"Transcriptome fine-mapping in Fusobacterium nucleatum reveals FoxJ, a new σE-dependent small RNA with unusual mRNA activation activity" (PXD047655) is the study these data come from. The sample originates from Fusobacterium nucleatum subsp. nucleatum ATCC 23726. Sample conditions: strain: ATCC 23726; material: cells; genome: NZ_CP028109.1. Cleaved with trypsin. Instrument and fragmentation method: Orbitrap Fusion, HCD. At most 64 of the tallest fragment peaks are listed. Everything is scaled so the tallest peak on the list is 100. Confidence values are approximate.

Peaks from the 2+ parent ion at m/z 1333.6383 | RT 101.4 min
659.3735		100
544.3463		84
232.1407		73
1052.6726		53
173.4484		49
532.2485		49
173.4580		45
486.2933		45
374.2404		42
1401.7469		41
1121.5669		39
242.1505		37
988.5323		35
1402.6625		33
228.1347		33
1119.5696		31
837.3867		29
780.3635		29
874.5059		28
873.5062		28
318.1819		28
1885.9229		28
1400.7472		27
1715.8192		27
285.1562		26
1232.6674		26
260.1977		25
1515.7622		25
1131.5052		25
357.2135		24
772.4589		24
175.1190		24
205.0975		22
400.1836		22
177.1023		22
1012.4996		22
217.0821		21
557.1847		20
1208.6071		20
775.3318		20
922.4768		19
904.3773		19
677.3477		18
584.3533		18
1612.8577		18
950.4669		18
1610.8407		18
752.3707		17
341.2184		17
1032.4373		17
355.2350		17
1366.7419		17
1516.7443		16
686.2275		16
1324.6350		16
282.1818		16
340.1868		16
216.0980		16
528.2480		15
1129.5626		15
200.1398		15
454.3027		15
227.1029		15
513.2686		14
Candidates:
1. GGLSEAQHGIAELGTIVQEQDNADGR selected as M+1: very likely
PTMs: none
Elemental formula: C109H177N35O43
Calculated monoisotopic mass: 2664.2739 Da
Share of listed intensity explained: 31%
Bond coverage: 12 of 25
Residues whose order the peaks leave open: G1-L3, S4-H8, A11-L13, G14-I16, Q20-D21, N22-D24
Peak identities:
ion	m/z
y1	175.12
a3	200.14
b3	228.13
y2	232.14
GIA internal	242.15
IVQ internal	341.22
y5	532.25
a8	752.37
y7	775.33
b8	780.36
b9	837.39
y8	904.38
a10	922.48
b10	950.47
y9	1032.44
y10	1131.51
precursor-NH3++	1324.64
y13	1402.66
y16	1715.82
y18	1885.92